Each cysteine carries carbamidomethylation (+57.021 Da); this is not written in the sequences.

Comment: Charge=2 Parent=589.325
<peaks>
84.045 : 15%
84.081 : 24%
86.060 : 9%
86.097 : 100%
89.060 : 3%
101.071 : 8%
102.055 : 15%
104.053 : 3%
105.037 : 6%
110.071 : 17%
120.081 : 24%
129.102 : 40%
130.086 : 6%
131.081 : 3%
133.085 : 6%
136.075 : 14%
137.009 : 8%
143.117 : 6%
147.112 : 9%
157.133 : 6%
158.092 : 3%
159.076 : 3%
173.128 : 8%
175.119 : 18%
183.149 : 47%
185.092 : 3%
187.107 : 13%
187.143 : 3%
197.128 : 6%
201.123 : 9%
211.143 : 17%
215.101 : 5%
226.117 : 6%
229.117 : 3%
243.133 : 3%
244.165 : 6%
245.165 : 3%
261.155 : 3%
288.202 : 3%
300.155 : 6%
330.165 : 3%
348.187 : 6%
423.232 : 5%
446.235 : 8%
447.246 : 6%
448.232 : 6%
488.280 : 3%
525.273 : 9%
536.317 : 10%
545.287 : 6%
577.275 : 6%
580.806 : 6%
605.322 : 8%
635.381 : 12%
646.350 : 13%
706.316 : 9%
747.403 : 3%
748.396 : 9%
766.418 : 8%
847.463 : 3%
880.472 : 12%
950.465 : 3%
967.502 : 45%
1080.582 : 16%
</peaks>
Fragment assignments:
- 86.097: imm L/I
- 104.053: imm M
- 120.081: imm F
- 158.092: y1-NH3
- 173.128: internal-LS-CO
- 175.119: y1
- 183.149: a2
- 201.123: internal-LS
- 211.143: b2
- 423.232: y3
- 536.317: y4
- 580.806: parent-NH3++
- 635.381: y5
- 766.418: y6
- 880.472: y7
- 950.465: y8-NH3
- 967.502: y8
- 1080.582: y9
Likeliest peptide: PLSNMVLTFR
Certainty: 99%
Alternative assignments: n/a
Modified residues: none; Formula: C53H88N14O14S; Share of listed intensity explained: 49%; Cleavages seen: 8 of 9; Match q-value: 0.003; Protein: NADH dehydrogenase [ubiquinone] iron-sulfur protein 4, mitochondrial (EGK_16476, A0A8J8XAH3); Position in protein: 119-128; Species: Macaca mulatta; Observed mass: 1176.635 Da; Termini: one end was not made by the enzyme; Order not fixed by the main ion series: T8-F9

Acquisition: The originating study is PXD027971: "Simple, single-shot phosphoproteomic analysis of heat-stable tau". The study's record names Macaca mulatta and Rattus norvegicus. Sample conditions: material: dorsolateral prefrontal cortex; time: 19.5 years of age; age group: aged, low tau phosphorylation; extract: heat-stable fraction, total lysate (unenriched). Protease for the digest: trypsin. Spectra were acquired on Q Exactive.